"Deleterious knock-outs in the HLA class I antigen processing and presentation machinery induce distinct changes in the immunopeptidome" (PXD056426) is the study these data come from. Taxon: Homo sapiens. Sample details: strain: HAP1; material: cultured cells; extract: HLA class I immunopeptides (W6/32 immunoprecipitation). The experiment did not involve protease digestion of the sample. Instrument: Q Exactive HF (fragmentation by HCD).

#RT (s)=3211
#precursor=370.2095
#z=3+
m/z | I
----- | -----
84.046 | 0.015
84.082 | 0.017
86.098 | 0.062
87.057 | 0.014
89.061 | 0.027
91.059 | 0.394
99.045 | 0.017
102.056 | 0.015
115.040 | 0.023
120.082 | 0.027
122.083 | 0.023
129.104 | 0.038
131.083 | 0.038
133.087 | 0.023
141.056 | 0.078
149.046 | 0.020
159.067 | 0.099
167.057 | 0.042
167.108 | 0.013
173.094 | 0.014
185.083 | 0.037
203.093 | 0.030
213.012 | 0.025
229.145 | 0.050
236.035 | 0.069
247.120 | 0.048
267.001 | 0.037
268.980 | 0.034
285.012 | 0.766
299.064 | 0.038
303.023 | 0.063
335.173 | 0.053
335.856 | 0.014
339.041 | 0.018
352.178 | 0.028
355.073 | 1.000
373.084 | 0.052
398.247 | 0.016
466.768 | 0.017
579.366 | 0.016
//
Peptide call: SAEELYKRL (0.60); TIHENLTAIP (0.10); something else (0.30)
Precursor neutral mass: 1107.607 Da
Peaks accounted for for the leading candidate: 579.366 y(4); 466.768 y(7)-18^2; 131.083 a(2); 84.046 Imm-E-18; 84.082 Imm-K-17; 86.098 Imm-L/I; 102.056 Imm-E